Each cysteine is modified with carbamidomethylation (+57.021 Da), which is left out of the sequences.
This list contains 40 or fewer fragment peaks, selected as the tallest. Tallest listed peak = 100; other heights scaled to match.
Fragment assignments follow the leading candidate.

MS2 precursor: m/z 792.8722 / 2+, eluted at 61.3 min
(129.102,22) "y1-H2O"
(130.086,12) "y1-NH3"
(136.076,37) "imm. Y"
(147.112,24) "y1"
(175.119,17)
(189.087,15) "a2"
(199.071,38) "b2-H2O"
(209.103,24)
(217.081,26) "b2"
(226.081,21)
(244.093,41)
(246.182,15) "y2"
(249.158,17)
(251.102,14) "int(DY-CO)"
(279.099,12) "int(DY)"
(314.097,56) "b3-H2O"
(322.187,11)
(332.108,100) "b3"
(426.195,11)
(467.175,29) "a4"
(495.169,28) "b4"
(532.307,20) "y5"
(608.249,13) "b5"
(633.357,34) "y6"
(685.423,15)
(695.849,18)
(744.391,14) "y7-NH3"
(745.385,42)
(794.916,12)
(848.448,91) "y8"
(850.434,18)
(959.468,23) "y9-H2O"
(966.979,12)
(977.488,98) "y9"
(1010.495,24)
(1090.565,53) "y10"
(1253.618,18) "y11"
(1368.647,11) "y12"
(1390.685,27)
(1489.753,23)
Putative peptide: DTDYLESQTGTQVK, probability 99%
Molecular formula: C66H105N17O28
Backbone bonds with an ion: 9 of 13
Species: Bacillus atrophaeus
Order not fixed by the main ion series: D1-T2, S7-Q8, G10-Q12

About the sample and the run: In terms of species, the sample is from Bacillus atrophaeus ATCC 9372. Sample details: strain: ATCC 9372; material: spores; extract: SDS-PAGE single band, trypsin digest. Proteins were cut into peptides with trypsin. The mass spectrometer was Q Exactive HF.